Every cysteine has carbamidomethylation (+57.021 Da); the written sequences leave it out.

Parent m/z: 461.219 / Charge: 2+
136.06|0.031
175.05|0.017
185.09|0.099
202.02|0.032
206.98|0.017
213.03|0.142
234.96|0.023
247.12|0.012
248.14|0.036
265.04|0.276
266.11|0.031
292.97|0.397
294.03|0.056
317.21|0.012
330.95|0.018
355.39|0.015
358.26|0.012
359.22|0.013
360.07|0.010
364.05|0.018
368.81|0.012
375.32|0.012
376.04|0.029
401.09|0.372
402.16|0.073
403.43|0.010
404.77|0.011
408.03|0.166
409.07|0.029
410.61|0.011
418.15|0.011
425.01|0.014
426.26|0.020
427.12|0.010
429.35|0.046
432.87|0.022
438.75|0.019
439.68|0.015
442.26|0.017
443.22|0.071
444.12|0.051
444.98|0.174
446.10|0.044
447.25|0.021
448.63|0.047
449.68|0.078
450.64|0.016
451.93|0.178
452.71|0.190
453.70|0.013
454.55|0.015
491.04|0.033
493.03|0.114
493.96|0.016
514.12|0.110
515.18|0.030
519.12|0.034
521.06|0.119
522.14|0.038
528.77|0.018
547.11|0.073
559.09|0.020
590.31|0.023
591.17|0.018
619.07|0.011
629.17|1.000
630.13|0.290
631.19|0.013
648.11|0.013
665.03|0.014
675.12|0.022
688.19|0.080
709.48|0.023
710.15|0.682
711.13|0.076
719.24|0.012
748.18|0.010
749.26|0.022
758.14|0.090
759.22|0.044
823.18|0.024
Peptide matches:
- YEDLPER (prob. 0.95)
Modifications: none; Chemical formula: C40H60N10O15; Calculated mass: 920.4240 Da; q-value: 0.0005; Measured neutral mass: 920.423 Da; Order taken from the database: P5-R7
Ions assigned: 265.04 a(2) | 292.97 b(2) | 401.09 y(3) | 402.16 y(3) isotope | 408.03 b(3) | 409.07 b(3) isotope | 451.93 parent-H2O^2+ | 514.12 y(4) | 515.18 y(4) isotope | 521.06 b(4) | 522.14 b(4) isotope | 629.17 y(5) | 630.13 y(5) isotope | 758.14 y(6) | 759.22 y(6) isotope

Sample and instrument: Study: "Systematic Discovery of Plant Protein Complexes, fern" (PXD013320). Taxon: Ceratopteris richardii. Sample conditions: run type: fraction series; material: frond extract; extract: native extract, size exclusion chromatography. enzyme=trypsin. MS used: Orbitrap Fusion. Low-resolution MS/MS; allow 0.5 m/z on fragment masses.